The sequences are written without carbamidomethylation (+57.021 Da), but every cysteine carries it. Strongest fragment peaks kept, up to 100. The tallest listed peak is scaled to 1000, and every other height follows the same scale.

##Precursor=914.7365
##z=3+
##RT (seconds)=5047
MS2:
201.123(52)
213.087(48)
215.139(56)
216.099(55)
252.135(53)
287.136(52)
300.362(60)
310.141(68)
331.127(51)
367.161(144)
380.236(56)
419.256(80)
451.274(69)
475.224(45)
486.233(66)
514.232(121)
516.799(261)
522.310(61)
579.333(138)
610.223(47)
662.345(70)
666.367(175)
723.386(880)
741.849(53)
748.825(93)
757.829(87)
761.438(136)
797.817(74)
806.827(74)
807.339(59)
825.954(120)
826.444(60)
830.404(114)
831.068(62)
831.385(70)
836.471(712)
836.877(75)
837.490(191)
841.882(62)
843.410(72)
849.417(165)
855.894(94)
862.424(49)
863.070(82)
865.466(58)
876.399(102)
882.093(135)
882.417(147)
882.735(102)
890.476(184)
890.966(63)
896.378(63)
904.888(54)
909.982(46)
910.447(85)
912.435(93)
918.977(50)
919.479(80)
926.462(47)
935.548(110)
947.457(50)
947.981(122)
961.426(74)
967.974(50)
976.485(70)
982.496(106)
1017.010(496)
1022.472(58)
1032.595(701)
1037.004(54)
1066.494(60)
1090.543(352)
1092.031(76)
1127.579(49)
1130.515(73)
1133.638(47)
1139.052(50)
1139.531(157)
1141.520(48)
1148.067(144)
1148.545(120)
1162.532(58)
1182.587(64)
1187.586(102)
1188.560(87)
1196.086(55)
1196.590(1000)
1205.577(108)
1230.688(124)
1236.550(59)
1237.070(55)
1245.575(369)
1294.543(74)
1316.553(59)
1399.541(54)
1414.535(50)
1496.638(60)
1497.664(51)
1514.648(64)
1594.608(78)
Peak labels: {"380.236": "y(4)", "451.274": "y(5) +A", "522.310": "y(6) +A", "579.333": "y(7) +G", "666.367": "y(8) +S", "723.386": "y(9) +G", "836.471": "y(10) +L", "935.548": "y(11) +V", "1032.595": "y(12) +P", "516.799": "y(12)(2+)", "1133.638": "y(13) +T", "1230.688": "y(14) +P", "761.438": "y(16)(2+) +R[+6.0201]E", "825.954": "y(17)(2+) +E", "890.476": "y(18)(2+) +E", "947.981": "y(19)(2+) +D", "252.135": "b(3) +GPP", "367.161": "b(4) +D", "514.232": "b(5) +F", "982.496": "y(20)-H3PO4(2+)", "1022.472": "y(20)-H2O(2+)", "1139.531": "y(22)-H3PO4(2+)", "1245.575": "y(24)-H3PO4(2+)", "1414.535": "b(12)-H3PO4", "806.827": "b(14)-H3PO4(2+)", "904.888": "b(16)-H3PO4(2+)", "961.426": "b(17)-H3PO4(2+)", "486.233": "a(5)", "213.087": "int(PD)", "216.099": "int(SGA)", "287.136": "int(SGAA)", "310.141": "int(PPD)"}
Putative peptide: GPPDFS[+79.9663]S[+79.9663]DEER[+6.0201]EPTPVLGSGAAAAGR[+6.0201] - secure
PTMs: phosphorylation on S6, phosphorylation on S7, a heavy SILAC label on R11 and a heavy SILAC label on R26
Chemical formula: C96[13C]12H170N32O47P2
Calculated mass: 2741.1774 Da
Mass error: +3.7 ppm
Backbone bonds with an ion: 18 of 25
Neutral mass: 2741.188 Da
Order not fixed by the main ion series: G1-P3, R11-E12, A23-R26

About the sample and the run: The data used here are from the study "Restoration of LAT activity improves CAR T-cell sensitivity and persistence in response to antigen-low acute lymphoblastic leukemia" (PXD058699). Species: Homo sapiens. The sample: strain: Jurkat (CD22BBz CAR clone) co-incubated with NALM6; material: cells; time: 15 min co-incubation; extract: phosphopeptides (TiO2 and Fe-NTA enrichment); fraction: high pH fraction 6. The sample was digested using trypsin. Note that the data were acquired on Q Exactive HF-X with HCD fragmentation.